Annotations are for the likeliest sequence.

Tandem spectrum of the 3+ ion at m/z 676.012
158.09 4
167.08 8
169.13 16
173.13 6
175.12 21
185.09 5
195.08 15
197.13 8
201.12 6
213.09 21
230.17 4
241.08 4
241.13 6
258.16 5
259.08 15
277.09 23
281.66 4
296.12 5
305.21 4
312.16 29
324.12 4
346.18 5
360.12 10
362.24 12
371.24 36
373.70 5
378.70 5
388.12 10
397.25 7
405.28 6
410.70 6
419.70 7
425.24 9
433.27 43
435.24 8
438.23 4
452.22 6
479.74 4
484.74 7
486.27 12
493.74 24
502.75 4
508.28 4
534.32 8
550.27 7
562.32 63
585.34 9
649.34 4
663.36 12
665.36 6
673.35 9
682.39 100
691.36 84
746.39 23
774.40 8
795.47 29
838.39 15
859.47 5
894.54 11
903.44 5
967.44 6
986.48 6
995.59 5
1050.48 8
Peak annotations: 175.12 (y1), 435.24 (y3), 550.27 (y4), 649.34 (y5), 746.39 (y6), 373.70 (y6^2), 859.47 (y7), 362.24 (b1), 433.27 (b2), 562.32 (b3), 691.36 (b4), 838.39 (b5), 967.44 (b6), 158.09 (y1-17), 258.16 (y2-64), 371.24 (y3-64), 486.27 (y4-64), 585.34 (y5-64), 682.39 (y6-64), 795.47 (y7-64), 894.54 (y8-64), 995.59 (y9-64), 673.35 (b4-18), 774.40 (b5-64), 903.44 (b6-64), 1050.48 (b7-18), 405.28 (a2), 534.32 (a3), 663.36 (a4), 312.16 (int. PVD), 425.24 (int. IPVD), 305.21 (whole tag)
Proposed peptide: [+304.2071]-GAEEM[+15.9949]ETVIPVDIM[+15.9949]R
Conf.: 0.99
PTMs: a TMTpro tag on the N-terminus, oxidation on M5 and oxidation on M14 | Calculated monoisotopic mass: 2025.0083 Da

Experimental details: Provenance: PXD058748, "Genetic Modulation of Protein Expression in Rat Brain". Material from Rattus norvegicus was analysed. Sample details: material: whole brain. The proteins underwent trypsin digestion. Recorded with HCD fragmentation (instrument: Orbitrap Fusion).